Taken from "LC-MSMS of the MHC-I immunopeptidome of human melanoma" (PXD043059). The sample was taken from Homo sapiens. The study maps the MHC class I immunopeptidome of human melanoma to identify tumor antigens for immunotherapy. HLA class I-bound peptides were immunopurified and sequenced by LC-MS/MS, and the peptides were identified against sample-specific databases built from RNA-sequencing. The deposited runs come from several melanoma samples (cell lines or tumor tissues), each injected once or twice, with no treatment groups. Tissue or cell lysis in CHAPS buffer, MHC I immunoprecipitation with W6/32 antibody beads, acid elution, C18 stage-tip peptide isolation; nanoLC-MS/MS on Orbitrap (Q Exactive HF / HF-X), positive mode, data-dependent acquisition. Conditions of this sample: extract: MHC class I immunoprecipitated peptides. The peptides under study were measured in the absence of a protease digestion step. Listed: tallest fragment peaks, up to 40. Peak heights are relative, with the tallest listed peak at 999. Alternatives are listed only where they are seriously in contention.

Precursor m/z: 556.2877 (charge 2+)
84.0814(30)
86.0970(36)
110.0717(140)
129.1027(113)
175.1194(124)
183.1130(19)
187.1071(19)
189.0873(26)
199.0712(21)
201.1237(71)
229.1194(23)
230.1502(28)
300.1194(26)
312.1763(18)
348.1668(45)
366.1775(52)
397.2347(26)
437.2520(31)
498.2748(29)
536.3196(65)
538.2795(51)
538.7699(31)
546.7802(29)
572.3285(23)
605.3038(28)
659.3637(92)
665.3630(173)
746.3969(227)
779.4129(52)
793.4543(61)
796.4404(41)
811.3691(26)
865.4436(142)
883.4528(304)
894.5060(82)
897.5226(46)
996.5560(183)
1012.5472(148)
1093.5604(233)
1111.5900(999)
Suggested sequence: EVHSSFIHR (confidence 99%)
Mods: none | Molecular formula: C49H74N16O14 | Monoisotopic mass: 1110.5570 Da | Precursor mass error: +3.4 ppm | Bond coverage: 6 of 8 | Residues whose order the peaks leave open: E1-V2, F6-I7
Annotated peaks:
175.12: y1
312.18: y2
572.33: y4
659.36: y5
746.40: y6
883.45: y7
229.12: b2
366.18: b3
865.44: y7-H2O
348.17: b3-H2O
201.12: a2
86.10: L/I immonium
110.07: H immonium